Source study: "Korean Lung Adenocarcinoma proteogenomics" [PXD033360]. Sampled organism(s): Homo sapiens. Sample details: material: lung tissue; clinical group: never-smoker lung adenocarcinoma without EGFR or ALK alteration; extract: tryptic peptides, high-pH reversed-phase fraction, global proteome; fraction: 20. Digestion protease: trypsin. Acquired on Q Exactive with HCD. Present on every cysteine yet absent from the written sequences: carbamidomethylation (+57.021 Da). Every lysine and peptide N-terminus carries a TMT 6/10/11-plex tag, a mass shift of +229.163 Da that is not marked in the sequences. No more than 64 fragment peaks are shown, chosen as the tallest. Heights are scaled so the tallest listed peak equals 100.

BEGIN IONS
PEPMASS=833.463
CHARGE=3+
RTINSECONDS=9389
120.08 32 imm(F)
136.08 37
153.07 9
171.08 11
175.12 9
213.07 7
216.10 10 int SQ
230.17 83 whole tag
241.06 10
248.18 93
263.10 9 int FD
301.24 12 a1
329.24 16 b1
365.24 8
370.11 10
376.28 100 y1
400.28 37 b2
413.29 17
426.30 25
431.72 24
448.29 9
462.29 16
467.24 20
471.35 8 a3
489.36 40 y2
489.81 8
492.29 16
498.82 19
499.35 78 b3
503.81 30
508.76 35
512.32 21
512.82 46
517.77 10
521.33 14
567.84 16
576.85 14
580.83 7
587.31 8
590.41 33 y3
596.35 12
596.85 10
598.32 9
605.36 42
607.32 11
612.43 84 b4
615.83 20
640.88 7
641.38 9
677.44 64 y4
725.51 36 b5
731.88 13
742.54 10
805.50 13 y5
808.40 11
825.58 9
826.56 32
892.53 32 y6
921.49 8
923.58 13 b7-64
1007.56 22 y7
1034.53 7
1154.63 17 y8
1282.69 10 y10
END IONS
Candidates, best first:
  VAVLLM(+15.99)DTQGAFDSQSTIK, probable
Chemical formula: C104[13C]8H186N24[15N]2O35S | Theoretical neutral mass: 2497.3504 Da | Explained intensity: 50% | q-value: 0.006 | Precursor neutral mass: 2497.367 Da | Order not shown by the fragments: M6-Q9, G10-A11